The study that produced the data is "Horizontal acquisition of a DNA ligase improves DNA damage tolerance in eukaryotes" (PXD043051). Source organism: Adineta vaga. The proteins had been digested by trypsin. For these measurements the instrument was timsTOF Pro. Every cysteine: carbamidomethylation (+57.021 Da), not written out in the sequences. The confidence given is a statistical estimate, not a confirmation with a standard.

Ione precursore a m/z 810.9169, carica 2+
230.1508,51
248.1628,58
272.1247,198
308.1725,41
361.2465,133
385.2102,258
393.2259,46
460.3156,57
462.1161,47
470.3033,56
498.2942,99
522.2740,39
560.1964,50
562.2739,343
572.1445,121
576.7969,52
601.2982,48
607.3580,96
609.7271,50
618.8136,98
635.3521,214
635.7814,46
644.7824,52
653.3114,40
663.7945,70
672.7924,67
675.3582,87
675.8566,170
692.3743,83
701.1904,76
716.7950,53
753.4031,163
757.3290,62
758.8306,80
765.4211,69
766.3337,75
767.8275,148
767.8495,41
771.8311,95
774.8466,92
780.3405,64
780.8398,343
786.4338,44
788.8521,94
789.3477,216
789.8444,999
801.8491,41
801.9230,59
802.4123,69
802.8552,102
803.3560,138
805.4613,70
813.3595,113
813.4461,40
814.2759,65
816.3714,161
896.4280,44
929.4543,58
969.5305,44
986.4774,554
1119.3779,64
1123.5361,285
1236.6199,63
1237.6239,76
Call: DGVILHGLYMEAFR
How sure: 99%
Mods: none
Formula: C74H113N19O20S
Mass error: +3.9 ppm
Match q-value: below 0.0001
Annotation: 393.2259 y3, 522.2740 y4, 653.3114 y5, 816.3714 y6, 929.4543 y7, 986.4774 y8, 1123.5361 y9, 562.2739 y9++, 1236.6199 y10, 618.8136 y10++, 675.3582 y11++, 753.4031 y13++, 272.1247 b3, 385.2102 b4, 498.2942 b5, 635.3521 b6, 692.3743 b7, 805.4613 b8, 607.3580 a6, 802.4123 precursor-NH3++, 308.1725 int(LHG), 1237.6239 y10 isotope